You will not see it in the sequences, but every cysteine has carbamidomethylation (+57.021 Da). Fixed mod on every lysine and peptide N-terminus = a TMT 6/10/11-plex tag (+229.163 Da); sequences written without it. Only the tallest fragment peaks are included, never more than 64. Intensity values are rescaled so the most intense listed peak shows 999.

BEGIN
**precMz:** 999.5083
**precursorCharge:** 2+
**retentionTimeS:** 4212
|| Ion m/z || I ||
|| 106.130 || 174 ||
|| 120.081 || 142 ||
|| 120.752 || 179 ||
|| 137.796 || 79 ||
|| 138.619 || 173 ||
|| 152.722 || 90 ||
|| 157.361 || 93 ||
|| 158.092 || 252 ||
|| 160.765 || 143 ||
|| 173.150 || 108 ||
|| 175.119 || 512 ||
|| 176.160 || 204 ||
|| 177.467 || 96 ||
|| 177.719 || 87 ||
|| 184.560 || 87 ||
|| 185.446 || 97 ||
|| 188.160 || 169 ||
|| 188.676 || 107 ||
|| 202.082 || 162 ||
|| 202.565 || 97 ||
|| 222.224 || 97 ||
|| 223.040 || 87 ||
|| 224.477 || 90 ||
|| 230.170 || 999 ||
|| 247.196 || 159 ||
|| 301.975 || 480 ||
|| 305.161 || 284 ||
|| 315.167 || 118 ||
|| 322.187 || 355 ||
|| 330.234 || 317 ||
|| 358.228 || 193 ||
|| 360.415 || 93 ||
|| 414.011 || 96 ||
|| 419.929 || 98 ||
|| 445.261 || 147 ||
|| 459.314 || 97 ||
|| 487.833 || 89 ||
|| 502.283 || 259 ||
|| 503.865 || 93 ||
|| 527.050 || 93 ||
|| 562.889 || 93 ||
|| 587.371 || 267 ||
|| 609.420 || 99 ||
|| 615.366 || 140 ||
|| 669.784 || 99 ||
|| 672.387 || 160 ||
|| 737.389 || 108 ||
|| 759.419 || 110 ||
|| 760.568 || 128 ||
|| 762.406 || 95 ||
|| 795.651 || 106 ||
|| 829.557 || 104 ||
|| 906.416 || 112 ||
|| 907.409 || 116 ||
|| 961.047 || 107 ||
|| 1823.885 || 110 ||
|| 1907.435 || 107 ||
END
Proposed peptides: {"QSGLGSSSNSSNLVEFR": 0.99}
Calculated mass: 1997.0017 Da
Error: +0.2 ppm
Cleavages seen: 8 of 16
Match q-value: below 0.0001
From protein: Proteasomal ubiquitin receptor ADRM1 homolog (Rpn13, Q7K2G1)
Protein's organism: Drosophila melanogaster
Neutral mass: 1997.002 Da
Order taken from the database: S7-E15
Peak annotations:
120.08: immonium F
158.09: y1-NH3+
175.12: y1+
230.17: whole tag
305.16: y2-NH3+
315.17: SNL internal
322.19: y2+
330.23: a1+
358.23: b1+
445.26: b2+
502.28: b3+
587.37: a4+
615.37: b4+
672.39: b5+
759.42: b6+
1823.89: b16+

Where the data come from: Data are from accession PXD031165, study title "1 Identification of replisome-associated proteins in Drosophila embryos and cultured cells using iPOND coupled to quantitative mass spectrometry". Sampled organism(s): Drosophila melanogaster. Experimental condition: material: whole embryos; time: 3-5 h after egg laying (post-MZT); extract: iPOND streptavidin pull-down of EdU-labelled nascent chromatin; multiplexed conditions: EdU pulse and thymidine chase replicates. Protein digestion was performed with trypsin. The data were collected using HCD fragmentation.